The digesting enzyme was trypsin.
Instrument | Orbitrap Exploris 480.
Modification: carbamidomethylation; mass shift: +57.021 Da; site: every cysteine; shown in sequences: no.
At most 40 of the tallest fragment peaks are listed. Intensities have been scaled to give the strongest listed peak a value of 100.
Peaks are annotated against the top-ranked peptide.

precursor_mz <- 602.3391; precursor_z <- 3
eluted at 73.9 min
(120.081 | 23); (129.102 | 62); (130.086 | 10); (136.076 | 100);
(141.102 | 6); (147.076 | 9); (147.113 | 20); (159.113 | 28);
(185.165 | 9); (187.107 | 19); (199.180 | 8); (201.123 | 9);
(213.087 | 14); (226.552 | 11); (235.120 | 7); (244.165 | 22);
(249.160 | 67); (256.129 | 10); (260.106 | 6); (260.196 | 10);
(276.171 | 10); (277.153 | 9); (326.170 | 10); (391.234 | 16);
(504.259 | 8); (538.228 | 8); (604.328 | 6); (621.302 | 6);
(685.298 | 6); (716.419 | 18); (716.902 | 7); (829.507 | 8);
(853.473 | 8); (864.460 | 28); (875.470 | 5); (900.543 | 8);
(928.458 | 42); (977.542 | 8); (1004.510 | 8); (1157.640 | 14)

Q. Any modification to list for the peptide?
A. No, nothing to report.

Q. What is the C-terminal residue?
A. K (lysine).

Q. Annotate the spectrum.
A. y1+ +K 147.11; y2+ +L 260.20; y4+ +DE 504.26; y6+ +LV 716.42; y7+ +I 829.51; y8+ +A 900.54; y10+ +EQ 1157.64; y12++ +FK 716.90; y15++ +SSV 853.47; b2+ +VS 187.11; y1-H2O+ 129.10; y1-NH3+ 130.09; b3-H2O+ 256.13; a2+ 159.11; F immonium 120.08

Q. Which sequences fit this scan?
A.
* VSSVFKEQAILVDELK, 99%

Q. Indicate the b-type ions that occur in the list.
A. b2.

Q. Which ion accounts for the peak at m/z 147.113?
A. At m/z 147.113: y1+, corresponding to the last residue (K), charge 1+.